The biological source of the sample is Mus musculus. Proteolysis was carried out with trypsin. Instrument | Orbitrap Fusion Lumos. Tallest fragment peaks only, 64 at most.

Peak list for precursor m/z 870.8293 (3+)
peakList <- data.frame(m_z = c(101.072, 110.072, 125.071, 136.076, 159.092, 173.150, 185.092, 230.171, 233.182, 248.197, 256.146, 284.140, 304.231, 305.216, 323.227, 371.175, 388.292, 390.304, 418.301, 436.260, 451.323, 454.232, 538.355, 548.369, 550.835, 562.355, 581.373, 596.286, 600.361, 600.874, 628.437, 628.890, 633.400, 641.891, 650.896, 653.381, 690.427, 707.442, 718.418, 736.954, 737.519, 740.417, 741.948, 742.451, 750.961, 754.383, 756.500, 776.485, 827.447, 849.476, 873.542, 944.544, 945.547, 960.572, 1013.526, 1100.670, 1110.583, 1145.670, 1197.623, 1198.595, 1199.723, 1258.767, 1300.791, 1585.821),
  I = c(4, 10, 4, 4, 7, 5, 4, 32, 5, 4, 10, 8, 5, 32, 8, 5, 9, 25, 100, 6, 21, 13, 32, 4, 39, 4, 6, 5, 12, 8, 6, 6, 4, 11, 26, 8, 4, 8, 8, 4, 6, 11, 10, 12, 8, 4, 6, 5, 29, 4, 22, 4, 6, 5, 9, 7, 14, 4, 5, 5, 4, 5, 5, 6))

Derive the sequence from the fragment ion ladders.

The precursor ion at m/z 870.8293 carries charge 3+, so its neutral mass is 2609.466 Da.

y-ion ladder, read starting at the C-terminus, from H2O plus a proton (19.018):
y1 451.323: +432.305 = K(+304.21)
y2 538.355: +87.032 = S
y3 653.381: +115.026 = D
y4 740.417: +87.036 = S
y5 827.447: +87.030 = S
y6 1013.526: +186.079 = W
y7 1110.583: +97.057 = P
y8 1197.623: +87.040 = S
Gap from the last y ion to MH+: 1412.85 = a stretch that the mass alone does not identify

Series: b; read from: N-terminus; start: a proton (1.007):
b1 737.519: +736.512 = K(+304.21) with the terminal +304.21
b(n) 1100.670: +363.151 = a stretch that the mass alone does not identify
b(n) 1199.723: +99.053 = V

From b 1199.723, y 1197.623 and the neutral mass: 214.13 = tentatively L/I + T, order unknown

Combined: (tmtpro)-K(tmtpro){363.151}V{214.13}SPWSSDSK(tmtpro). These steps give only the mass of each gap.

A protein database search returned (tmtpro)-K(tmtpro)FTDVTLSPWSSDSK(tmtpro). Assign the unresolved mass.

363.151 Da is FTD, whose residues add up to 363.143.
214.13 Da is TL, whose residues add up to 214.132.
Its calculated mass is 2609.452 Da, and the precursor gives 2609.466.

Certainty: secure
Ion assignments:
m/z 159.09: immonium W
m/z 305.22: cleaved tag
m/z 371.18: internal SPW
m/z 451.32: y1+
m/z 538.36: y2+
m/z 550.84: b4++
m/z 600.36: b5++
m/z 641.89: b6-H2O++
m/z 650.90: b6++
m/z 653.38: y3+
m/z 707.44: b7++
m/z 737.52: b1+
m/z 740.42: y4+
m/z 741.95: b8-H2O++
m/z 742.45: b8-NH3++
m/z 750.96: b8++
m/z 827.45: y5+
m/z 1013.53: y6+
m/z 1100.67: b4+
m/z 1110.58: y7+
m/z 1197.62: y8+
m/z 1199.72: b5+
m/z 1300.79: b6+